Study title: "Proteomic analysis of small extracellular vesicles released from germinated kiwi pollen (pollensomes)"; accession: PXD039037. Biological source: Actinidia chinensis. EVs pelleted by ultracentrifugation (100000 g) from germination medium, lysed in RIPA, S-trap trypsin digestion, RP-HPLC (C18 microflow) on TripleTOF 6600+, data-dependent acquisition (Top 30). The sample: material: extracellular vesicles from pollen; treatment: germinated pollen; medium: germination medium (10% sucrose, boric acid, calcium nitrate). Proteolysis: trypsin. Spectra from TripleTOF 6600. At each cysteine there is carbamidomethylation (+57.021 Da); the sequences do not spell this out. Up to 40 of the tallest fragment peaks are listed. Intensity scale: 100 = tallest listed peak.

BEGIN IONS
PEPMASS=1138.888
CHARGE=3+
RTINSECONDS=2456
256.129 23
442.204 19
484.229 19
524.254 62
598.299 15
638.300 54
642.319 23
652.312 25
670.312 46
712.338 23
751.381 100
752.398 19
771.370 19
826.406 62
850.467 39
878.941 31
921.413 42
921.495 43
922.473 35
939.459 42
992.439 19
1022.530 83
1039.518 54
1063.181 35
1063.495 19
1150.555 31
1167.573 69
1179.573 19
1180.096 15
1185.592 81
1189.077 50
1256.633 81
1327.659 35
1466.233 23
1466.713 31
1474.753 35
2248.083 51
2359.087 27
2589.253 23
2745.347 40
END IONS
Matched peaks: 524.254 is y4, 638.300 is y5, 751.381 is y6, 850.467 is y7, 921.495 is y8, 1022.530 is y9, 1185.592 is y10, 1256.633 is y11, 1327.659 is y12, 1474.753 is y13, 878.941 is y16^2, 922.473 is y17^2, 2248.083 is y21, 2589.253 is y24, 2745.347 is y26, 1466.233 is y27^2, 670.312 is b6, 826.406 is b8, 1039.518 is b10, 1167.573 is b11, 2359.087 is y22-NH3, 1179.573 is y22-H2O^2, 652.312 is b6-H2O, 1150.555 is b11-NH3, 642.319 is a6, 256.129 is int(PAS), 598.299 is int(PASWGV)
Putative IDs:
  LDPASWGVNVQPYSGSPANFAAYTAVLNPHDR, very high
Intensity explained: 77%
From protein: Serine hydroxymethyltransferase (CEY00_Acc00145, A0A2R6S042)
Location: 92-123
Organism: Actinidia chinensis
Precursor neutral mass: 3413.642 Da
Stretches of unproven order: L1-S5, G7-V8, N9-V10, P12-G15, P17-N19, P29-R32